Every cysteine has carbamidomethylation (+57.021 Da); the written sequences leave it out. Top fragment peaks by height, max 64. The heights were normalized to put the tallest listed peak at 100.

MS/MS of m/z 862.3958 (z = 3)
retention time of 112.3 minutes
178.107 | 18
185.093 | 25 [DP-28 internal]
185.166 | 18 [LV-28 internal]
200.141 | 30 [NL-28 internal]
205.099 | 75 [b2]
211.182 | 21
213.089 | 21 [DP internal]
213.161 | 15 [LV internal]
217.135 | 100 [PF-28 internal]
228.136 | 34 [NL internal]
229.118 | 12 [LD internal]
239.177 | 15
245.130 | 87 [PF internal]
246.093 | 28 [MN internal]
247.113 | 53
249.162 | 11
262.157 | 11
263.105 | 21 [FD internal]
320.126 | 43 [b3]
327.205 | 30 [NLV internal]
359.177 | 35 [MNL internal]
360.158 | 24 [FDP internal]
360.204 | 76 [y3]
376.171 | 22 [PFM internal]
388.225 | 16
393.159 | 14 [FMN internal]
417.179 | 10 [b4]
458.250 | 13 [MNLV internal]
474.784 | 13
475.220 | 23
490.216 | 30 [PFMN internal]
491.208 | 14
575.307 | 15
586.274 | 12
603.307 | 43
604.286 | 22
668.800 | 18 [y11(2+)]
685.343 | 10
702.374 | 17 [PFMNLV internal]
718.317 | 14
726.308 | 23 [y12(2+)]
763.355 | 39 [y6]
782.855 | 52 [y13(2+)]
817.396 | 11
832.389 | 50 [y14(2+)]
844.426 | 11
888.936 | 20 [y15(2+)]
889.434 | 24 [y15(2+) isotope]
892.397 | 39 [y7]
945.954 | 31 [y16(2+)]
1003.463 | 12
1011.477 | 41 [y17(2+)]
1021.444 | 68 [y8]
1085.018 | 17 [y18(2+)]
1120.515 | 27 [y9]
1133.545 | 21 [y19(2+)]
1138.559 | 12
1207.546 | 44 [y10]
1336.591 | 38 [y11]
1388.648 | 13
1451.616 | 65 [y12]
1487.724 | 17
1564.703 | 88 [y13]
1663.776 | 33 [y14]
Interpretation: GFDPFMNLVLDESVEECKDGQR (99%)
PTMs: only the fixed ones
Calculated monoisotopic mass: 2584.1574 Da
Matched intensity: 80%
Bond coverage: 16 of 21
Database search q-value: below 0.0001

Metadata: Organism of origin: Bombyx mori. Sample conditions: material: whole animal; time: egg, freshly laid (white); stage: egg. Digestion enzyme: trypsin. Recorded with HCD fragmentation (instrument: Orbitrap Exploris 480).